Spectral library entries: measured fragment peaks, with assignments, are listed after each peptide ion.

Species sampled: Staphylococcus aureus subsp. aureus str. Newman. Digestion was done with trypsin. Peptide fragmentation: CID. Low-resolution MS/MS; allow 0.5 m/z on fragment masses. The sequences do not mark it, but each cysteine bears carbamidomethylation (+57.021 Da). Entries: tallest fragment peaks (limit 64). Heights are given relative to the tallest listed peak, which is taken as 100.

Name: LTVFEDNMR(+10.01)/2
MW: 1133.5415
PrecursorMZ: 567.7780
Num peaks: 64
187.19 3 a2+
197.17 6 b2-H2O+
215.03 11 b2+
247.07 3
292.20 4
295.55 3
296.19 20 b3-H2O+
314.21 3 b3+
377.24 8
405.27 8
411.12 4
416.38 3
430.33 4 y3+
433.30 7 a4+
443.28 4 b4-H2O+
460.66 30 y7++
461.34 7 b4+
466.45 3
472.38 3
473.44 3
482.24 5
482.87 3
485.31 3
489.27 5
490.41 6
510.46 3
511.30 7 y8++
514.95 4
516.39 4
518.34 5
528.18 4
536.50 10
540.57 4
544.46 9
545.31 31 y4+
546.32 16
549.16 9
550.15 14
551.08 3
555.73 5
558.65 67 prec-H2O++
559.33 6
589.41 6
617.45 14
644.46 9
645.40 3
673.38 4
674.34 46 y5+
675.61 3
711.59 3
720.60 4
730.41 28
737.07 8
766.34 4
816.51 3
820.39 8
821.40 100 y6+
833.52 4
900.67 6
919.52 6
920.50 69 y7+
932.51 4 b8-H2O+
1021.60 8 y8+
1031.54 4
Match probability: 0.99